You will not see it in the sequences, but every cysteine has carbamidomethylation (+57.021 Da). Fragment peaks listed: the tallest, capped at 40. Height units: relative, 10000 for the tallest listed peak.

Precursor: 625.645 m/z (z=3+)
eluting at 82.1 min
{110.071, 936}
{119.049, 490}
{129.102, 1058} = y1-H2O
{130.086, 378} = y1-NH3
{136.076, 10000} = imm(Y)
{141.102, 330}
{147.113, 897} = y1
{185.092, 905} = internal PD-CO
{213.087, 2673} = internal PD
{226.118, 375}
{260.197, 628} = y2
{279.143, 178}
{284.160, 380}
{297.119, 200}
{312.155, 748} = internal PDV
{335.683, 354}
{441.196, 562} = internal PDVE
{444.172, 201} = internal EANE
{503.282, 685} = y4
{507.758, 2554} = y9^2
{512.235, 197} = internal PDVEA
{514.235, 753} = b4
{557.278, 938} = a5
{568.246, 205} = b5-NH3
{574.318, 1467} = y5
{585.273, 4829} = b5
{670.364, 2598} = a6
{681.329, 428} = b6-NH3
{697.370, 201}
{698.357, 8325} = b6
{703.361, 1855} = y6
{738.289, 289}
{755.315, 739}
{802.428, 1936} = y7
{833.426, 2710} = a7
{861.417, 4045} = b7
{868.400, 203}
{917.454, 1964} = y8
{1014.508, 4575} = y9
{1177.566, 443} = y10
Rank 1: NRENALYPDVEANELK (prob. 0.99)
PTMs: none
Cleavages seen: 11 of 15
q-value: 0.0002
Source protein: AAEL008829-PA (AaeL_AAEL008829, A0A1S4FKP5)
Neutral mass: 1873.913 Da

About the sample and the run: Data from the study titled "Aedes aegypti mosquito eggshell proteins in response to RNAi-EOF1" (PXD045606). Species of origin: Aedes aegypti aegypti. Cleaved with trypsin. Data were collected on Q Exactive Plus.